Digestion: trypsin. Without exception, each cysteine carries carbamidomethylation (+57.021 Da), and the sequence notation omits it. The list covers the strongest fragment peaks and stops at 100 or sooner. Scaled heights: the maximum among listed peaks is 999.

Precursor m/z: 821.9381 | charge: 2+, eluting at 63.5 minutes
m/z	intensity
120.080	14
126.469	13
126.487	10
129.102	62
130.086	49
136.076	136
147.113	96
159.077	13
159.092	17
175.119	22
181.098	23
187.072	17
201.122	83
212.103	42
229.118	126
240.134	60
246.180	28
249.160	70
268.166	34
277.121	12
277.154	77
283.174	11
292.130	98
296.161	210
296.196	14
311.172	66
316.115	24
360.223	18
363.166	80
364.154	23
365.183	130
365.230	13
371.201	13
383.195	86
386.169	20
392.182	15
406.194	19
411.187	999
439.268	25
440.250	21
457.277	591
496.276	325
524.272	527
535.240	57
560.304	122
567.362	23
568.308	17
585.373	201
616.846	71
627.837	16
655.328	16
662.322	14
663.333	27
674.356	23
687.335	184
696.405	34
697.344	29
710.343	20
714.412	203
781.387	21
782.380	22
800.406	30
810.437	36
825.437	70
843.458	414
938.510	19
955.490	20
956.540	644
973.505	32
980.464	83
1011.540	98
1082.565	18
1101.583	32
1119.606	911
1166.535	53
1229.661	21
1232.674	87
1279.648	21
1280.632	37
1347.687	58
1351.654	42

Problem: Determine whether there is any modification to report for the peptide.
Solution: Yes, it carries cyclisation to pyroglutamate on the N-terminus.

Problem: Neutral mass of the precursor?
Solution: 1641.862 Da = 2 × (m/z − 1.00728).

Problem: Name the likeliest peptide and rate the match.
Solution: {"(pyro)-QALDIYLEEKPNVK": "99%"}

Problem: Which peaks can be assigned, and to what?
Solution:
147.113	y1
246.180	y2
360.223	y3
457.277	y4
585.373	y5
714.412	y6
843.458	y7
956.540	y8
1119.606	y9
560.304	y9^2
1232.674	y10
616.846	y10^2
674.356	y11^2
296.161	b3
411.187	b4
524.272	b5
687.335	b6
800.406	b7
129.102	y1-H2O
130.086	y1-NH3
439.268	y4-H2O
440.250	y4-NH3
696.405	y6-H2O
825.437	y7-H2O
1101.583	y9-H2O
268.166	a3
383.195	a4
496.276	a5
201.122	int(LD-CO)
212.103	int(PN)
229.118	int(LD)
249.160	int(IY-CO)
277.154	int(IY)
311.172	int(PNV)
392.182	int(DIY)
406.194	int(YLE)
535.240	int(YLEE)
136.076	Y immonium

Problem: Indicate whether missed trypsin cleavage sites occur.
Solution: No missed cleavages.